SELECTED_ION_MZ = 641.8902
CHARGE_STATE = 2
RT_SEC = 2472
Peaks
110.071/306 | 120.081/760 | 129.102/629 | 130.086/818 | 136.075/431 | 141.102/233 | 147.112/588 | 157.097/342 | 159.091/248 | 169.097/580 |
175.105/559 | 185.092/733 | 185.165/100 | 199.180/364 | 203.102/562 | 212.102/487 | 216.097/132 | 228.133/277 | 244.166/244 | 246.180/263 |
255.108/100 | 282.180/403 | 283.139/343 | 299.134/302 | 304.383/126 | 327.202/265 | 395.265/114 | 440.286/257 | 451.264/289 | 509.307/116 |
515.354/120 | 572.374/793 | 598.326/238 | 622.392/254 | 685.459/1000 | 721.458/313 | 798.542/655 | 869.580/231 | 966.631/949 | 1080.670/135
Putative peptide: TTNPAILGGLVVK
Estimated confidence: 99%
Molecular formula: C58H103N15O17
Calculated monoisotopic mass: 1281.7656 Da
Precursor error: +0.2 ppm
Intensity explained: 72%
Bonds covered: 9 of 12
From protein: Uncharacterized protein (PCOR1329_LOCUS84160, A0ABN9YAU3)
Position in protein: 191-203
Neutral mass: 1281.766 Da
Cleavage: one end was not made by the enzyme
Annotation: 685.459 -> y7 | 966.631 -> y10 | 130.086 -> y1-NH3 | 572.374 -> y6 | 185.092 -> b2-H2O | 798.542 -> y8 | 129.102 -> y1-H2O | 147.112 -> y1 | 169.097 -> internal-PA | 203.102 -> b2 | 175.105 -> a2 | 212.102 -> internal-NP | 282.180 -> internal-PAI | 283.139 -> internal-NPA | 299.134 -> b3-H2O | 228.133 -> internal-LGG | 327.202 -> internal-GGLV | 246.180 -> y2 | 141.102 -> internal-PA-CO | 869.580 -> y9 | 1080.670 -> y11 | 216.097 -> internal-TN | 515.354 -> y5 | 509.307 -> internal-PAILGG | 395.265 -> internal-PAIL

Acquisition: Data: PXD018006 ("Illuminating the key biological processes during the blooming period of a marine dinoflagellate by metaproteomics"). Organism of origin: Prorocentrum donghaiense. Conditions of this sample: material: cells (field phytoplankton); setting: coastal sea, dinoflagellate bloom area; extract: tryptic peptides, high-pH reversed-phase fraction. Peptides were produced with trypsin as the protease. Instrument: Q Exactive HF (fragmentation by HCD).